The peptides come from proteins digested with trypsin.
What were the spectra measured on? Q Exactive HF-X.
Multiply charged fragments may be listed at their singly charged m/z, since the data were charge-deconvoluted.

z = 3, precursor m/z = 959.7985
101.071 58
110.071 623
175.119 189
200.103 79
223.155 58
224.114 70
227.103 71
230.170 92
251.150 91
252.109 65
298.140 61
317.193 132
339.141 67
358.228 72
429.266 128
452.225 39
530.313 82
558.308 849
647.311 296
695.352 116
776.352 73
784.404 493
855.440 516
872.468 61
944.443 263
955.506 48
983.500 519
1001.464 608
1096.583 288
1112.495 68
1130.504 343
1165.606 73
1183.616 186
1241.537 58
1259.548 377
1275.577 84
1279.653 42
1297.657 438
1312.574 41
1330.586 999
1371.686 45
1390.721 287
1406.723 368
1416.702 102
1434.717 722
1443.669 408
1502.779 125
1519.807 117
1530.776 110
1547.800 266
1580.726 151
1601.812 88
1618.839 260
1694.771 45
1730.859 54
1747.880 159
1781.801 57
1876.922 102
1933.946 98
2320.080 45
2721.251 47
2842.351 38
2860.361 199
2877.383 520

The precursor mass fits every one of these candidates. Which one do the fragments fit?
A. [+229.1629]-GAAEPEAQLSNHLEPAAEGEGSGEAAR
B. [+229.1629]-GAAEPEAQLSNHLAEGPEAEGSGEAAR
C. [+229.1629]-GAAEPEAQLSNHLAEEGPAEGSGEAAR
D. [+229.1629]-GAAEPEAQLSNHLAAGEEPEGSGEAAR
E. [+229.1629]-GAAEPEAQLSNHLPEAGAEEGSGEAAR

The answer is [+229.1629]-GAAEPEAQLSNHLAEEGPAEGSGEAAR, option C. How many b and y ions match? 21 for A, 25 for B, 29 for C, 23 for D and 21 for E.

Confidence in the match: 0.99
Ions assigned: 101.071 immonium Q, 110.071 immonium H, 175.119 y1, 200.103 int(AQ), 223.155 int(HL-CO), 224.114 int(NH-CO), 227.103 int(EP), 230.170 cleaved tag, 251.150 int(HL), 252.109 int(NH), 298.140 int(AEP), 317.193 y3, 339.141 int(SNH), 358.228 b2, 429.266 b3, 452.225 int(LSNH), 530.313 a4, 558.308 b4, 647.311 y7, 776.352 y8, 784.404 b6, 855.440 b7, 944.443 y10, 955.506 a8, 983.500 b8, 1001.464 y11, 1096.583 b9, 1112.495 y12-H2O, 1130.504 y12, 1165.606 b10-H2O, 1183.616 b10, 1241.537 y13-H2O, 1259.548 y13, 1279.653 b11-H2O, 1297.657 b11, 1312.574 y14-H2O, 1330.586 y14, 1406.723 a12, 1416.702 b12-H2O, 1434.717 b12, 1443.669 y15, 1519.807 a13, 1530.776 b13-NH3, 1547.800 b13, 1580.726 y16, 1601.812 b14-NH3, 1618.839 b14, 1694.771 y17, 1730.859 b15-NH3, 1747.880 b15, 1781.801 y18, 1876.922 b16, 1933.946 b17, 2320.080 y23, 2877.383 p